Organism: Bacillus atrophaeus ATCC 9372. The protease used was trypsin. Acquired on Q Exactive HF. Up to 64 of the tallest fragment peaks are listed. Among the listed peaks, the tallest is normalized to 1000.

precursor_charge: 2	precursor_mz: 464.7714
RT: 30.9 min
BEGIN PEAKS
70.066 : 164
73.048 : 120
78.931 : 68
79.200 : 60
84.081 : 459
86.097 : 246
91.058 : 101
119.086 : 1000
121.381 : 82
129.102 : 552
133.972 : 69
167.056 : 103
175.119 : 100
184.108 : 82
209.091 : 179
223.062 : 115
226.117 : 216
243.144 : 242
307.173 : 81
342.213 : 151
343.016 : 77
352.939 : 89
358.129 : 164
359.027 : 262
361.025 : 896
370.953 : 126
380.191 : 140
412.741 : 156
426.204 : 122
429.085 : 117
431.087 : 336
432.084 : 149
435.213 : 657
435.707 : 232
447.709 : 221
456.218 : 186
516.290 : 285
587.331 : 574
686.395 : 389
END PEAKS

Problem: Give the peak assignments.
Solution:
| m/z | ion |
|---|---|
| 175.119 | y1 |
| 516.290 | y4 |
| 587.331 | y5 |
| 686.395 | y6 |
| 243.144 | b2 |
| 342.213 | b3 |
| 226.117 | b2-NH3 |
| 70.066 | immonium P |
| 84.081 | immonium K-NH3 |

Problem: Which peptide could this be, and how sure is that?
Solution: NKVAPPFR
Confidence: firm
Other candidates: -

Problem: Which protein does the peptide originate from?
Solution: Protein RecA (recA, A0ABM5LWG4), residues 247 to 254.

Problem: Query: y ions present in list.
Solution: y1, y4, y5 and y6.

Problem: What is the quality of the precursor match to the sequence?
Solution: The calculated m/z equals 464.7718; accordingly, the error equals -0.8 ppm.